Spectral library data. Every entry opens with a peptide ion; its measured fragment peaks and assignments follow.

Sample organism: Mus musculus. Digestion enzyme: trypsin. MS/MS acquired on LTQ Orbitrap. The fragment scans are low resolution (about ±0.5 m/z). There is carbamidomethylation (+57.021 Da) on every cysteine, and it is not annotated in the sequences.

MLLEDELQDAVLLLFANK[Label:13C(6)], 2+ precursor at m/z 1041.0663
485.31	18	y4
554.26	8	?
598.55	14	y5
651.08	10	?
685.26	10	?
711.43	13	y6
763.65	6	?
824.63	13	y7
861.98	6	?
883.61	14	?
919.04	9	y16^2
922.94	5	?
972.44	7	b8
988.90	7	?
994.67	8	y9
997.58	13	?
998.53	85	?
1010.59	8	?
1014.55	6	?
1019.75	29	?
1023.70	59	?
1024.55	100	?
1032.59	6	?
1109.49	10	y10
1110.23	4	?
1237.53	14	y11
1239.50	7	b11-18
1257.47	12	b11
1350.59	9	y12
1352.39	5	b12-18
1355.46	5	?
1370.39	12	b12
1465.53	8	b13-18
1480.07	5	?
1483.66	16	b13
1484.62	5	b13 M+1
1496.61	4	?
1596.60	27	b14
1597.74	9	b14 M+1
1743.47	5	?
How sure: 99%

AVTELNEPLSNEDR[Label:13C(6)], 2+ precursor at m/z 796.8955
425.26	4	y3
496.36	4	b5-18
514.31	4	b5
539.39	7	y4
610.99	3	?
626.36	16	y5
628.29	4	b6
661.29	4	y11^2
702.74	4	?
703.39	5	?
711.82	18	y12^2
721.86	3	?
722.53	3	?
739.36	9	y6
740.39	18	b7-17
753.45	6	?
756.33	3	?
757.32	30	b7
775.41	4	?
778.31	9	?
779.36	24	?
780.40	3	?
787.85	21	precursor-18^2
836.35	100	y7
857.24	4	?
889.41	6	?
947.51	3	y8-18
964.84	5	?
965.62	25	y8
967.39	8	b9
970.40	3	?
991.12	3	?
1037.54	3	b10-17
1054.52	5	b10
1062.61	4	y9-17
1078.92	5	?
1079.57	35	y9
1192.57	10	y10
1321.69	3	y11
1412.56	3	b13
How sure: 99%

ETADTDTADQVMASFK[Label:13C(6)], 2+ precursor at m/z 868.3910
387.25	29	y3
458.36	26	y4
500.24	20	b5-18
589.26	49	y5
633.50	8	b6
654.55	30	?
688.44	21	y6
716.28	20	b7-18
744.61	16	y14-18^2
753.53	16	y14^2
769.20	21	?
786.94	11	?
787.68	8	?
805.36	10	b8
815.92	9	?
816.66	15	y7
825.39	42	?
841.43	8	?
850.40	78	?
851.16	100	?
930.89	8	?
931.57	49	y8
932.58	12	y8 M+1
1002.58	35	y9
1003.66	9	y9 M+1
1067.61	9	?
1103.46	28	y10
1104.56	11	y10 M+1
1129.44	33	b11-18
1130.56	15	b11-18 M+1
1147.36	11	b11
1218.60	37	y11
1219.54	12	y11 M+1
1260.52	16	b12-18
1278.23	14	?
1319.64	20	y12
1331.43	13	?
1332.39	9	?
1349.66	12	b13
1350.47	9	b13 M+1
How sure: 99%

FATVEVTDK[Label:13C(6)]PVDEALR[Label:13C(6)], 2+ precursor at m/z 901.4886
365.40	7	y3
494.43	45	y4
530.25	9	b5-18
627.89	6	y11^2
629.34	12	b6-18
635.77	16	?
636.63	9	?
692.61	6	y12^2
706.49	7	?
715.61	7	?
742.07	10	y13^2
783.41	5	y14-18^2
792.44	17	y14^2
804.80	9	?
805.49	76	y7
806.57	9	y7 M+1
827.66	6	?
845.39	12	b8-18
863.40	14	b8
865.92	30	?
882.94	9	?
883.69	10	?
892.51	21	precursor-18^2
939.54	100	y8
940.64	10	y8 M+1
1054.63	21	y9
1055.61	5	y9 M+1
1155.60	61	y10
1156.69	8	y10 M+1
1253.89	5	?
1254.78	28	y11
1255.96	5	y11 M+1
1270.64	7	?
1271.63	5	?
1282.48	5	?
1308.68	32	b12
1309.75	9	b12 M+1
1365.81	5	y12-18
1383.10	5	?
1383.82	18	y12
How sure: 99%